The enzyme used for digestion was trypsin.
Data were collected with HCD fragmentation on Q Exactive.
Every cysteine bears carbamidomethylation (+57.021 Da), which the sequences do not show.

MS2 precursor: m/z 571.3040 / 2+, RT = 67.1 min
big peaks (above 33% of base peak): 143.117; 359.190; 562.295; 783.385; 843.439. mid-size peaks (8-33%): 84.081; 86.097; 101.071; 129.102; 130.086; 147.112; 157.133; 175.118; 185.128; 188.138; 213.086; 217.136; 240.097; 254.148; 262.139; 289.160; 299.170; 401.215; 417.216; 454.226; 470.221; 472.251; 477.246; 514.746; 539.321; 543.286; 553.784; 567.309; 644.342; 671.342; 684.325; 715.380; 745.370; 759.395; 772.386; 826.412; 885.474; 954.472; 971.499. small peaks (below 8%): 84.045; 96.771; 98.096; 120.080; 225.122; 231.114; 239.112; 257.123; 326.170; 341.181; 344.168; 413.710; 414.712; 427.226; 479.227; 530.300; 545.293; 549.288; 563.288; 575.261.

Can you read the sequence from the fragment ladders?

The precursor, m/z 571.3040 with charge state 2+, has neutral mass 1140.593 Da.

y ions: C-terminus first, starting mass water plus a proton (19.018):
y1 175.118: +156.100 = R
y3 401.215: +226.097 = a gap consistent with E + P
y4 472.251: +71.036 = A
y5 543.286: +71.035 = A
y6 671.342: +128.056 = Q
y7 772.386: +101.044 = T
y8 885.474: +113.088 = L/I
MH+ - last y ion: 256.13 = possibly Q + Q

From these steps alone: <256.13>LTQAA<226.097>R. L stands for leucine or isoleucine, which have the same mass.

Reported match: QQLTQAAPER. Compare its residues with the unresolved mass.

Gap 256.13 -> QQ (256.117)
Gap 226.097 -> PE (226.095)
Calculated mass 1140.589 Da; observed 1140.593 Da.

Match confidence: 99%
Ion assignments:
mz,ion
175.118,y1+
401.215,y3+
472.251,y4+
543.286,y5+
671.342,y6+
772.386,y7+
885.474,y8+
257.123,b2+
239.112,b2-H2O+
240.097,b2-NH3+
454.226,b4-NH3+
101.071,a1+
562.295,p-H2O++
84.045,E-H2O immonium
86.097,L/I immonium